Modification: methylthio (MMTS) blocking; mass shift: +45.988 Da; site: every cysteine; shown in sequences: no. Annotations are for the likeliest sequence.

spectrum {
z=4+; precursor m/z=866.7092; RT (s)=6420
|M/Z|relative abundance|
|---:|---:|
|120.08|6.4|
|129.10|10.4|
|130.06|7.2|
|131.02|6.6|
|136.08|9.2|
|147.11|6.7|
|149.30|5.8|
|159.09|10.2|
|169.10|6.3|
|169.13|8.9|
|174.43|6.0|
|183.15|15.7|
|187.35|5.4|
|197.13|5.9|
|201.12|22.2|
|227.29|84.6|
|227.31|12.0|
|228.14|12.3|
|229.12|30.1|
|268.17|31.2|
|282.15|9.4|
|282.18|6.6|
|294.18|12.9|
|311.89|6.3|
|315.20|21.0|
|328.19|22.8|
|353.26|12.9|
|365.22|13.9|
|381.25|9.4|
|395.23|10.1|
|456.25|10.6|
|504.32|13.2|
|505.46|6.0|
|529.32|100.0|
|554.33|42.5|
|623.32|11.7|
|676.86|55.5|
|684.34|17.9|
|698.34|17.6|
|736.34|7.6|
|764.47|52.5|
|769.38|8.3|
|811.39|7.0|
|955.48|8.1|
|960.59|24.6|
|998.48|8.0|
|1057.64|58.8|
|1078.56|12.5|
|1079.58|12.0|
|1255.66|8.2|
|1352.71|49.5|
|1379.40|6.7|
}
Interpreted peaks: y1-H2O at 129.10 | y1 at 147.11 | internal AP at 169.10 | internal PV-CO at 169.13 | internal PV at 197.13 | a2 at 201.12 | internal VQ at 228.14 | b2 at 229.12 | internal PPS at 282.15 | internal PLA at 282.18 | internal PPV at 294.18 | y3 at 315.20 | b3 at 328.19 | internal APPV at 365.22 | internal PPSL at 395.23 | b4 at 456.25 | internal PPVPI at 504.32 | y11++ at 529.32 | y6 at 554.33 | internal PMPPSL at 623.32 | b6 at 684.34 | y8 at 764.47 | y10 at 960.59 | y11 at 1057.64 | b10 at 1078.56
Peptide matches:
- DLVQPMPPSLPSSSTTPLATEADAPPVPIPAAPAK | 90%
Mods: none | Elemental formula: C155H251N37O50S | Cleavages seen: 11 of 34 | From protein: Protein SGT1 homolog B (SGT1B, Q9SUT5) | Stretches of unproven order: D1-L2, P5-M6, P7-L10, P11-A24, P26-V27, P28-I29, P30-A32, P33-A34

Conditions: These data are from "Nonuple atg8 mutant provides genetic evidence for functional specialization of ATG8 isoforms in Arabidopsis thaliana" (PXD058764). Sample from Arabidopsis thaliana. Experimental condition: strain: Col-0; material: seedlings, 7-day-old; extract: streptavidin pull-down of biotinylated proteins, on-bead trypsin digest. Protease for the digest: trypsin. For these measurements the instrument was Orbitrap Exploris 480 and fragmentation was done by HCD.